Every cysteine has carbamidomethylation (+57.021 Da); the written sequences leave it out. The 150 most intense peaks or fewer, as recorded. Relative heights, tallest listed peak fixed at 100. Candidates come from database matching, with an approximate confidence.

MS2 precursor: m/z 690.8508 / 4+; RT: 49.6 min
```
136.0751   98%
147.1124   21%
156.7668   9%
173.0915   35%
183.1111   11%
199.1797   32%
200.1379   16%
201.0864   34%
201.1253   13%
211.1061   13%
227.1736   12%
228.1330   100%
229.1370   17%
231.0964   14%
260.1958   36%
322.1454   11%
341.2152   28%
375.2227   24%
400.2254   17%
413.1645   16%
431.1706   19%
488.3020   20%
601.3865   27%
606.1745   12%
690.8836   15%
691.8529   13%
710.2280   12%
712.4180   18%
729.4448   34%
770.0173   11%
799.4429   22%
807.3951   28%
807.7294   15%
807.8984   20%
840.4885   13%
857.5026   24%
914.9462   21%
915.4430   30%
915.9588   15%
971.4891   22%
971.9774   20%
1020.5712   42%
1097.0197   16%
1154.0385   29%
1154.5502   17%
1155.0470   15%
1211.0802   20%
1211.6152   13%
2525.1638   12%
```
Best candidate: INILDSYLNTPDKGNSDTPLHFASK, 90%
Error: -0.9 ppm | Share of listed intensity explained: 49% | Backbone bonds with an ion: 8 of 24 | Source protein: Ankyrin repeat and LEM domain-containing protein 2 homolog (lem-4, H2KZB2) | Position in protein: 207-231 | Taxon: Caenorhabditis elegans
Fragment ions:
136.0751,imm(Y)
147.1124,y1
199.1797,internal IL-CO
200.1379,a2
211.1061,b2-NH3
227.1736,internal IL
228.1330,b2
229.1370,b2 iso1
341.2152,b3
400.2254,y7(2+)
799.4429,y7
807.3951,y15(2+)
807.8984,y15(2+) iso1
914.9462,y17(2+)
915.4430,y17(2+) iso1
971.4891,y18(2+)
1154.0385,y21(2+)
1154.5502,y21(2+) iso1
1155.0470,y21(2+) iso2

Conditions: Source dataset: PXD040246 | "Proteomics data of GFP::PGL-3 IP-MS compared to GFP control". The sample analysed here came from Caenorhabditis elegans. Cleavage enzyme: trypsin. Instrument used: Orbitrap Exploris 480. Fragmentation used: HCD.